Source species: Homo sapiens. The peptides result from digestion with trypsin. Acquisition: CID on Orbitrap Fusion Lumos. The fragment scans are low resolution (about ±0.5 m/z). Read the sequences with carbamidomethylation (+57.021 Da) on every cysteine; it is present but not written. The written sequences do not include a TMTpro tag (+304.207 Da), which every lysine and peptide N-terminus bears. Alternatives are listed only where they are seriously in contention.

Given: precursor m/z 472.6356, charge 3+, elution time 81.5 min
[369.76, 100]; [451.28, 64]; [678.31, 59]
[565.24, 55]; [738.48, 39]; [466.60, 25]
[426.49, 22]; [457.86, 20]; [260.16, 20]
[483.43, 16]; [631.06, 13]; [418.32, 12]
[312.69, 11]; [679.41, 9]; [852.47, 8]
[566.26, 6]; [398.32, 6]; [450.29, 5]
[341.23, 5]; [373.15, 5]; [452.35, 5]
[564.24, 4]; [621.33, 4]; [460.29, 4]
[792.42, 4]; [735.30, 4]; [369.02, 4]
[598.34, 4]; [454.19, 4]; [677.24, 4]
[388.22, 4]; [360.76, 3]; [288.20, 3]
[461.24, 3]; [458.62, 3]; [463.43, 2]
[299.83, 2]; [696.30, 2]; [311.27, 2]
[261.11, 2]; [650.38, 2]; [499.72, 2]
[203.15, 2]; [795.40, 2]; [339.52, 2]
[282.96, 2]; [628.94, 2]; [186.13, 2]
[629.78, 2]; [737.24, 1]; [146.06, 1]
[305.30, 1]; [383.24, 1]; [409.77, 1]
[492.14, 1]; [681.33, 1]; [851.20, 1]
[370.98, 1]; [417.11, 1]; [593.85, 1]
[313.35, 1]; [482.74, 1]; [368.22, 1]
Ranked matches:
* MIFVGIK (confidence 55%)
Precursor neutral mass: 1414.885 Da
Fragment annotation: 451.28 -> y1 | 678.31 -> b3-H2O | 466.60 -> precursor-H2O+++ | 426.49 -> b5++ | 483.43 -> b6++ | 679.41 -> b3-H2O isotope | 852.47 -> b5 | 398.32 -> b4++ | 452.35 -> y1 isotope | 564.24 -> y2 | 621.33 -> y3 | 360.76 -> y4++ | 696.30 -> b3 | 311.27 -> y3++